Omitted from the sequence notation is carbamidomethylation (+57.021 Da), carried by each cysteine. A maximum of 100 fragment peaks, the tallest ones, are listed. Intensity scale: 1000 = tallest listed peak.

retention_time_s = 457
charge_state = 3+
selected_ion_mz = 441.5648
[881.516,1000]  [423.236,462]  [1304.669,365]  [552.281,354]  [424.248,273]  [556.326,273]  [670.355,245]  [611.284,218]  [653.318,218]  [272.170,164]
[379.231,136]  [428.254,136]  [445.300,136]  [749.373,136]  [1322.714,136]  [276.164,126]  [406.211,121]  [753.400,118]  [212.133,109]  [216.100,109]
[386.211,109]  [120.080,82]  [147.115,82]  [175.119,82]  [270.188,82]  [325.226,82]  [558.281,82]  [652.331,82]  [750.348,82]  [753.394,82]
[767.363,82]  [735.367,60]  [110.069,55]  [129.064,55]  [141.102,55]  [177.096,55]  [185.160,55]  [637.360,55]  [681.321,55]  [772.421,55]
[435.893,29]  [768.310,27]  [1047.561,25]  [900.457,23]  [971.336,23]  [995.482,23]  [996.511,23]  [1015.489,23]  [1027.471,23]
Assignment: RITGQNTEFTR
Confidence: 99%
PTMs: none | Calculated mass: 1321.6739 Da | Mass error: -1.0 ppm | Share of listed intensity explained: 43% | Cleavages seen: 8 of 10 | Order taken from the database: R1-I2, T3-G4
Matched peaks:
mz,ion
120.080,F immonium
175.119,y1
270.188,b2
276.164,y2
386.211,b7^2+
406.211,y3-NH3
423.236,y3
428.254,b4
435.893,precursor-NH3^3+
552.281,y4
556.326,b5
653.318,y5
670.355,b6
749.373,y6-H2O
750.348,y6-NH3
753.400,b7-H2O
767.363,y6
900.457,b8

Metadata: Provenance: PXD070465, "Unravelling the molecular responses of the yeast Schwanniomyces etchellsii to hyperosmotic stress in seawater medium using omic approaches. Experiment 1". Experimental condition: organism: Schwanniomyces etchellsii; strain: CECT 11406; material: yeast cells. Digestion: trypsin. The mass spectrometer used for acquisition was TripleTOF 6600+.